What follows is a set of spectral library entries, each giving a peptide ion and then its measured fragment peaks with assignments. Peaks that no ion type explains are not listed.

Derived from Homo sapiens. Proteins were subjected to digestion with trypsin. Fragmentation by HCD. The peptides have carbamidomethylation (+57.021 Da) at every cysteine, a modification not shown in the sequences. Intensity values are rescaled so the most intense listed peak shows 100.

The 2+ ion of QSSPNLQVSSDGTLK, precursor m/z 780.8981
x=1345.691 y=26 "y13"
x=1258.660 y=76 "y12"
x=1047.570 y=38 "y10"
x=934.483 y=72 "y9"
x=917.458 y=29 "y9-NH3"
x=806.423 y=82 "y8"
x=771.891 y=91 "precursor-H2O(2+)"
x=707.356 y=100 "y7"
x=673.347 y=21 "y13(2+)"
x=629.833 y=48 "y12(2+)"
x=610.281 y=33 "b6-NH3"
x=497.198 y=20 "b5-NH3"
x=418.266 y=33 "y4"
x=325.187 y=20 "int(PNL)"
x=303.129 y=24 "b3"
x=285.119 y=24 "b3-H2O"
x=216.098 y=54 "b2"
x=212.103 y=55 "int(PN)"
x=198.087 y=26 "b2-H2O"
x=188.103 y=19 "a2"
x=147.113 y=39 "y1"
x=129.102 y=41 "y1-H2O"
x=101.071 y=42 "a1"
Conf.: 99%

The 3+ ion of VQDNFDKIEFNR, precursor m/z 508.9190
x=921.478 y=45 "y7"
x=806.448 y=41 "y6"
x=704.831 y=90 "y11-NH3(2+)"
x=704.332 y=33 "y11-H2O(2+)"
x=678.357 y=82 "y5"
x=649.315 y=48 "y10(2+)"
x=565.272 y=100 "y4"
x=534.776 y=27 "y8(2+)"
x=436.229 y=47 "y3"
x=228.134 y=27 "b2"
x=175.119 y=100 "y1"
x=120.081 y=87 "immonium F"
x=102.055 y=46 "immonium E"
x=101.071 y=33 "immonium Q"
Conf.: 99%

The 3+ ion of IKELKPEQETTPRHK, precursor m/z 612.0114
x=1222.615 y=19 "y10"
x=868.459 y=6 "y7"
x=860.970 y=10 "y14(2+)"
x=796.922 y=29 "y13(2+)"
x=787.919 y=13 "y13-H2O(2+)"
x=739.416 y=8 "y6"
x=732.404 y=8 "y12(2+)"
x=675.859 y=9 "y11(2+)"
x=638.372 y=6 "y5"
x=606.010 y=5 "precursor-H2O(3+)"
x=603.299 y=5 "y10-NH3(2+)"
x=602.806 y=4 "y10-H2O(2+)"
x=574.316 y=15 "y14(3+)"
x=537.325 y=11 "y4"
x=531.615 y=3 "y13(3+)"
x=371.229 y=8 "b3"
x=355.160 y=2 "int(PEQ)"
x=353.217 y=3 "b3-H2O"
x=242.186 y=10 "b2"
x=227.102 y=3 "int(PE)"
x=147.113 y=5 "y1"
x=130.086 y=4 "y1-NH3"
x=129.102 y=100 "y1-H2O"
x=110.071 y=3 "immonium H"
Conf.: 99%